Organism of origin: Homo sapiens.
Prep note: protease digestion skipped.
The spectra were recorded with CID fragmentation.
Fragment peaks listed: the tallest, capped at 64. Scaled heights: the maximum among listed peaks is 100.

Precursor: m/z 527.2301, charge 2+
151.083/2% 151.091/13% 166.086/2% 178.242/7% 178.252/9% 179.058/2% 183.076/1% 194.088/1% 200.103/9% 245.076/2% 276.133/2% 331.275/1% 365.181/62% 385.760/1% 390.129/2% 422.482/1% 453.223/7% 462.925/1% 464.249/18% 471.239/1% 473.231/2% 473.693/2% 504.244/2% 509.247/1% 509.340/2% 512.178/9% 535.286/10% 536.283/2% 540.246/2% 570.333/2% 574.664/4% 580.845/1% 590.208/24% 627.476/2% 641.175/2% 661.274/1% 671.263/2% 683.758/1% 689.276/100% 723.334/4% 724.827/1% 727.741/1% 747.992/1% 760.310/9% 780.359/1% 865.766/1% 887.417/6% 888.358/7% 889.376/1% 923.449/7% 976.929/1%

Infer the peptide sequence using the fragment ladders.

A precursor at m/z 527.2301 with charge 2+ means a neutral mass of 1052.446 Da.

From the C-terminus, the y series, with water plus one proton (19.018) as its origin:
y1 166.086: +147.068 = F
y3 365.181: +199.095 = a gap (could be A + Q, in either order)
y4 464.249: +99.068 = V
y5 535.286: +71.037 = A
From the last y ion to the whole peptide (MH+): 518.17 = an unread stretch

For the b series, read from the N-terminus and start from a proton (1.007):
b 390.129: +389.122 = an unread stretch
b 590.208: +200.079 = a gap (could be A + E, or C + P, in either order)
b 689.276: +99.068 = V
b 760.310: +71.034 = A
Last b ion to whole peptide (MH+, less water): 275.13 = a gap (could be F + Q, or K + M(+15.99), in either order)

b 390.129 plus y 535.286 differs from the neutral mass plus two protons by 129.05 = E
b 760.310 plus y 166.086 differs from the neutral mass plus two protons by 128.06 = Q

Partial sequence: <gap 389.122>EAVAQF.

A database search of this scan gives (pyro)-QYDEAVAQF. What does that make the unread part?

(pyro)-QYD weighs 389.122, for the gap of 389.122.
Whole peptide: calculated 1052.445 Da, measured 1052.446.

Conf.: almost certain
Fragment annotation: 166.086 (y1), 200.103 (int(AQ)), 245.076 (int(DE)), 276.133 (y2-H2O), 365.181 (y3), 390.129 (b3), 464.249 (y4), 535.286 (y5), 590.208 (b5), 671.263 (b6-H2O), 689.276 (b6), 760.310 (b7)